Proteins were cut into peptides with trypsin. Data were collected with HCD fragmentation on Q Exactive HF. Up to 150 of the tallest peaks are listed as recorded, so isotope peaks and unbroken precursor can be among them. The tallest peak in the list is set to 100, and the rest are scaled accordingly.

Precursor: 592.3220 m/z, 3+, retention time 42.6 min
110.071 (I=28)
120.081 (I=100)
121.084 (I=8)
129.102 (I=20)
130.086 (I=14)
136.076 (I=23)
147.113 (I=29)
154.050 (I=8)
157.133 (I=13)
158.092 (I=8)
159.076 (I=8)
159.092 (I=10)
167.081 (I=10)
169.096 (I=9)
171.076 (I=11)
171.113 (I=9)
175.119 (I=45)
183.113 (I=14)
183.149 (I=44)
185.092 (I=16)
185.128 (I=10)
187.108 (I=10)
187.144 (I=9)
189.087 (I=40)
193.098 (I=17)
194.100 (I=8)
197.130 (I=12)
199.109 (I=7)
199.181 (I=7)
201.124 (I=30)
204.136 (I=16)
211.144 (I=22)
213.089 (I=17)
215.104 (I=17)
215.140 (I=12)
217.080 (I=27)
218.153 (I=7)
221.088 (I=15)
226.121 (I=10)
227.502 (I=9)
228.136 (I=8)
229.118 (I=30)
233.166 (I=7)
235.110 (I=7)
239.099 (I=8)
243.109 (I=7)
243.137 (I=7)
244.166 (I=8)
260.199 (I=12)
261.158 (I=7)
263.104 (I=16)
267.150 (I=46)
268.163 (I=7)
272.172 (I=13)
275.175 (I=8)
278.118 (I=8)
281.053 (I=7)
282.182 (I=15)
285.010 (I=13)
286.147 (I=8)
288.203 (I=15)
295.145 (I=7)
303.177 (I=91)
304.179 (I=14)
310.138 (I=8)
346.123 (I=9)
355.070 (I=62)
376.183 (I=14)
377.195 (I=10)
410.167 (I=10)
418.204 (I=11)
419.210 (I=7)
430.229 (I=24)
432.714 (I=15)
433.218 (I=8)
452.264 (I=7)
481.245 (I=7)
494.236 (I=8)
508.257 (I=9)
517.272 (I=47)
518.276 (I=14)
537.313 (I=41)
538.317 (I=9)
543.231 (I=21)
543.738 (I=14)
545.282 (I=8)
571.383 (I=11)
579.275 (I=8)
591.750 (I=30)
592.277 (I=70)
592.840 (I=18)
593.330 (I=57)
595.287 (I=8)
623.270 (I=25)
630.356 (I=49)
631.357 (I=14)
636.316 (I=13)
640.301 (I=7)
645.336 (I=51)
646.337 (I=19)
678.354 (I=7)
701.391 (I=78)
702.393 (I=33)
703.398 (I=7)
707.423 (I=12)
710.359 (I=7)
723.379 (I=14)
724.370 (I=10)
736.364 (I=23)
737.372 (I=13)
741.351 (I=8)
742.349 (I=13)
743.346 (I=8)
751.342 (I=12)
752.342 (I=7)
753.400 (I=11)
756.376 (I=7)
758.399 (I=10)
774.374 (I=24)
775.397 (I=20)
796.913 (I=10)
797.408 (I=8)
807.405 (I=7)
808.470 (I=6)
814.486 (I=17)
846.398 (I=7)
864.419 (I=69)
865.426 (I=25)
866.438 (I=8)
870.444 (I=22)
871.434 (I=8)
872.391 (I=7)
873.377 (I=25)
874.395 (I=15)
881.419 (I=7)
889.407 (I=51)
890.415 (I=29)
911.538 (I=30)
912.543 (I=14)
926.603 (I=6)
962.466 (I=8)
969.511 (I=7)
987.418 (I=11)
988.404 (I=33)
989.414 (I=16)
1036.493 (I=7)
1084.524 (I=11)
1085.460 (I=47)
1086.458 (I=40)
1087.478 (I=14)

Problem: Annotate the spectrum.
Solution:
175.119 y1 +R
303.177 y2 +Q
418.204 y3 +D
517.272 y4 +V
630.356 y5 +I
701.391 y6 +A
911.538 y8 +PL
229.118 b2 +LD
494.236 b5 +AGH
736.364 b7 +EL
864.419 b8 +Q
432.714 b8++
158.092 y1-NH3
286.147 y2-NH3
201.124 a2
282.182 PLA internal
110.071 immonium H
304.179 y2 iso1
433.218 b8++ iso1
518.276 y4 iso1
631.357 y5 iso1
702.393 y6 iso1
703.398 y6 iso2
737.372 b7 iso1
865.426 b8 iso1
912.543 y8 iso1

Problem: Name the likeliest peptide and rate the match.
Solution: LDAGHELQPLAIVDQR 0.99

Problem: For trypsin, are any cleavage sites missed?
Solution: Count: 0.

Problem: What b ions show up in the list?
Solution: b2, b5, b7 and b8.

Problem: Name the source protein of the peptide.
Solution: Gap junction alpha-1 protein (GJA1, P18246), residues 348 to 363.

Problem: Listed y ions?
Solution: y1, y2, y3, y4, y5, y6 and y8.